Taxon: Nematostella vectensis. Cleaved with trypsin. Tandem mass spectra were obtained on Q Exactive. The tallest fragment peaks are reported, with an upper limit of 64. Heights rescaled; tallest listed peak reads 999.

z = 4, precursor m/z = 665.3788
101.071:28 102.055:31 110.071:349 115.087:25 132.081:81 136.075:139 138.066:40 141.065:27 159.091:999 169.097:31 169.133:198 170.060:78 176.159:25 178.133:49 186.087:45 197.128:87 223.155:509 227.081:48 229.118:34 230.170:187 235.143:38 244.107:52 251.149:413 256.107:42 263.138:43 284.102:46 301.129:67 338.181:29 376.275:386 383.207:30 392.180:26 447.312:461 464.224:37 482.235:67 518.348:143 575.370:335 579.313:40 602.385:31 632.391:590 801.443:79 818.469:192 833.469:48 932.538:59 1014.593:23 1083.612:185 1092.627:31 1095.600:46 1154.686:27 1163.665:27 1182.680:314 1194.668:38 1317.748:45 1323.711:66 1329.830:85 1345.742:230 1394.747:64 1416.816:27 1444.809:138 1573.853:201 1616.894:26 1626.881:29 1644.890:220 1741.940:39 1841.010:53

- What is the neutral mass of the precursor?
  2657.486 Da, which is the difference m/z − 1.00728 multiplied by 4.

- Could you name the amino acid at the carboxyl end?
  That is lysine (K).

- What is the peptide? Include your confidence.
  HISGSPFK(+229.16)VYVEAPVWGGAAK(+229.16) - near certain

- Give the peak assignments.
  376.275 → y1 +K(+229.16)
447.312 → y2 +A
518.348 → y3 +A
575.370 → y4 +G
632.391 → y5 +G
818.469 → y6 +W
1014.593 → y8 +PV
251.149 → b2 +HI
338.181 → b3 +S
482.235 → b5 +GS
1083.612 → b8 +PFK(+229.16)
1182.680 → b9 +V
1345.742 → b10 +Y
1444.809 → b11 +V
1573.853 → b12 +E
1644.890 → b13 +A
1741.940 → b14 +P
1841.010 → b15 +V
801.443 → y6-NH3
464.224 → b5-H2O
1626.881 → b13-H2O
223.155 → a2
1154.686 → a9
1317.748 → a10
1416.816 → a11
1616.894 → a13
169.097 → internal AP
169.133 → internal PV-CO
186.087 → internal GGA
197.128 → internal PV
229.118 → internal VE
235.143 → internal VY-CO
244.107 → internal WG
263.138 → internal VY
301.129 → internal WGG
383.207 → internal PVW
392.180 → internal YVE
602.385 → internal PFK(+229.16)
102.055 → E immonium
110.071 → H immonium
136.075 → Y immonium
159.091 → W immonium
230.170 → cleaved tag

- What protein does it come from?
  Calponin-homology (CH) domain-containing protein (NEMVEDRAFT_v1g239614, A7RNL3), residues 2969 to 2989.

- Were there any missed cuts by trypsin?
  1, namely after K8.

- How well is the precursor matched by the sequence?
  We calculate m/z 665.3757, so the error is +4.7 ppm.